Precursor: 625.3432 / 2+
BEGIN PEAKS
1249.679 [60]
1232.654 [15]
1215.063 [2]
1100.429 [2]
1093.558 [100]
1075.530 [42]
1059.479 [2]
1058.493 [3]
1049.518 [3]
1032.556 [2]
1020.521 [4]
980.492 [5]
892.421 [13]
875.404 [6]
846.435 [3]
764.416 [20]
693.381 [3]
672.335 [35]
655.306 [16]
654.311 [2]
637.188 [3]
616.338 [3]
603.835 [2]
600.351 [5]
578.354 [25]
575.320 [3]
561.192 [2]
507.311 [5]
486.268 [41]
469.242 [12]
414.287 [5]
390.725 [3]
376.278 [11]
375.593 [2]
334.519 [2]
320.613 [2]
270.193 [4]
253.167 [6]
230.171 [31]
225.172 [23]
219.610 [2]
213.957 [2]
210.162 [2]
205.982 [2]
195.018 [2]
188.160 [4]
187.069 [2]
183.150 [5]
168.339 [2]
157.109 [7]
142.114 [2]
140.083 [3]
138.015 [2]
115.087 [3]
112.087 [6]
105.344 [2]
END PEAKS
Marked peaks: 112.087 is imm. R-NH3 | 230.171 is cleaved tag | 253.167 is b2-NH3 | 270.193 is b2 | 376.278 is y1 | 469.242 is b4-NH3 | 486.268 is b4 | 507.311 is y2 | 578.354 is y3 | 616.338 is precursor-H2O^2+ | 654.311 is b6-H2O | 655.306 is b6-NH3 | 672.335 is b6 | 693.381 is y4 | 764.416 is y5 | 980.492 is y7 | 1249.679 is precursor
First choice: RLTDADAMK(tmt) [confident, 99%]
Modified residues: a TMT 6/10/11-plex tag on K9; Molecular formula: C49[13C]4H93N14[15N]O17S; Monoisotopic mass: 1248.6699 Da; Explained intensity: 50%; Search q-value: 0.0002; Source protein: ATP synthase F(1) complex subunit alpha, mitochondrial (Atp5f1a, Q03265); Protein positions: 262-270; Species: Mus musculus; Measured neutral mass: 1248.672 Da; Stretches of unproven order: R1-L2, T3-D4

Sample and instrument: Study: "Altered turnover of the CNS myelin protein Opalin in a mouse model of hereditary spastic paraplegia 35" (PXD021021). Taxon: Mus musculus. Conditions of this sample: material: brain myelin; mixed conditions: wild type and FA2H knockout at 6, 13 and 17 months. The proteins had been digested by trypsin. Spectra were acquired on LTQ Orbitrap Velos. Charge deconvolution was applied to those fragments whose charge was readable.